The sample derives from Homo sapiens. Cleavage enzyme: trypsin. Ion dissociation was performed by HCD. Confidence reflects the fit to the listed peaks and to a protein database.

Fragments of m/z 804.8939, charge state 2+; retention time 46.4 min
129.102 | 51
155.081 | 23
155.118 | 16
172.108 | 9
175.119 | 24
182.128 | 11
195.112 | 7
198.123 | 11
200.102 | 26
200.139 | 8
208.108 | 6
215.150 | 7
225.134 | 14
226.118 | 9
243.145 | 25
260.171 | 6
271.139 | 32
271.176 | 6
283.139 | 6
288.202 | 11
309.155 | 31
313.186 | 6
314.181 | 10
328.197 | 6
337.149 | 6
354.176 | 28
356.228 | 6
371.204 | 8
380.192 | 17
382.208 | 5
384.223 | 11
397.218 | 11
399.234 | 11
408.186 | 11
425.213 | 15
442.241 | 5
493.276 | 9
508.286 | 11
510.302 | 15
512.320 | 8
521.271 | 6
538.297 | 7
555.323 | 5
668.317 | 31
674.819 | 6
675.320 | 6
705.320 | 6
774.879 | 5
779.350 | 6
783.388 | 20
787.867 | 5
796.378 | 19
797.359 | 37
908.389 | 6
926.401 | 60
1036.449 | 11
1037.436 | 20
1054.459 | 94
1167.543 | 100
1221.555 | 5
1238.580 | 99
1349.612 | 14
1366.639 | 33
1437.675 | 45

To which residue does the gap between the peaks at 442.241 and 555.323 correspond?
It works out to 113.082, which fits leucine or isoleucine (L/I) (residue mass 113.084).

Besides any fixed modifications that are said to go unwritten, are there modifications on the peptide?
Yes. To report: carbamylation on the N-terminus and carbamidomethylation on C9.

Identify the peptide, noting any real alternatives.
{"(+43.01)-KAQALQEEC(+57.02)GYLR": 0.99}

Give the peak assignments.
172.11 -> b1 | 175.12 -> y1 | 200.10 -> int AQ | 215.15 -> a2 | 225.13 -> b2-H2O | 226.12 -> b2-NH3 | 243.15 -> b2 | 271.14 -> int AQA | 271.18 -> y2-NH3 | 288.20 -> y2 | 313.19 -> int QAL | 354.18 -> b3-NH3 | 371.20 -> b3 | 384.22 -> int AQAL | 425.21 -> b4-NH3 | 442.24 -> b4 | 508.29 -> y4 | 538.30 -> b5-NH3 | 555.32 -> b5 | 668.32 -> y5 | 674.82 -> y11-H2O++ | 675.32 -> y11-H2O++ iso1 | 779.35 -> y6-H2O | 796.38 -> parent-NH3++ | 797.36 -> y6 | 908.39 -> y7-H2O | 926.40 -> y7 | 1036.45 -> y8-H2O | 1037.44 -> y8-NH3 | 1054.46 -> y8 | 1167.54 -> y9 | 1221.56 -> y10-NH3 | 1238.58 -> y10 | 1349.61 -> y11-NH3 | 1366.64 -> y11 | 1437.68 -> y12

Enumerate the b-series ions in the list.
b1, b2, b3, b4 and b5.

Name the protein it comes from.
Neurofilament heavy polypeptide (NEFH, P12036), residues 219 to 231.

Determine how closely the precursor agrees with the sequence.
The calculated m/z equals 804.8936; accordingly, the error equals +0.4 ppm.